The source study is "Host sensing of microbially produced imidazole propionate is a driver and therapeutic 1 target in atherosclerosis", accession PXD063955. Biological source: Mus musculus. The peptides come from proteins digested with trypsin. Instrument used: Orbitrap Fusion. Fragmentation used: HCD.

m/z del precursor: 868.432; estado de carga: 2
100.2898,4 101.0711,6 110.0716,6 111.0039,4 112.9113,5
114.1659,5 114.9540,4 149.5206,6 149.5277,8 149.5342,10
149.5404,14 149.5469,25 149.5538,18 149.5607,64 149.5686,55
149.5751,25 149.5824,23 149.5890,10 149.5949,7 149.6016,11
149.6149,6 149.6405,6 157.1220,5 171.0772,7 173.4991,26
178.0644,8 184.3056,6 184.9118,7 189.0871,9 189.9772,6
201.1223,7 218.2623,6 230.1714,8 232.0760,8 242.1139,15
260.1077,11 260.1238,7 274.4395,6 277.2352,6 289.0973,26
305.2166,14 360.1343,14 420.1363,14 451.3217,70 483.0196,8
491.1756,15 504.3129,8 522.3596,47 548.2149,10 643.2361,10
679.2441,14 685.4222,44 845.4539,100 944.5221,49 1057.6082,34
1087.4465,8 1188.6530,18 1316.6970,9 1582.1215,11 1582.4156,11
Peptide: STAC[+57.0215]QMLVC[+57.0215]YAK[+304.2071], almost certain
Chemical formula: C67[13C]7H123N17[15N]2O22S3
Monoisotopic mass: 1734.8428 Da
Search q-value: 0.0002
Protein match: Importin-5 (Ipo5, Q8BKC5)
Position in protein: 679-690
Residues whose order the peaks leave open: S1-T2
Peak annotations: y1 = 451.3217 | y2 = 522.3596 | y3 = 685.4222 | y4 = 845.4539 | y5 = 944.5221 | y6 = 1057.6082 | y7 = 1188.6530 | y8 = 1316.6970 | b2 = 189.0871 | b3 = 260.1238 | b5 = 548.2149 | b2-H2O = 171.0772 | b3-H2O = 242.1139 | internal AC[+57.0215] = 232.0760 | internal QM = 260.1077 | internal C[+57.0215]Q = 289.0973 | internal AC[+57.0215]Q = 360.1343 | internal C[+57.0215]QM = 420.1363 | internal AC[+57.0215]QM = 491.1756 | imm(Q) = 101.0711 | cleaved tag = 305.2166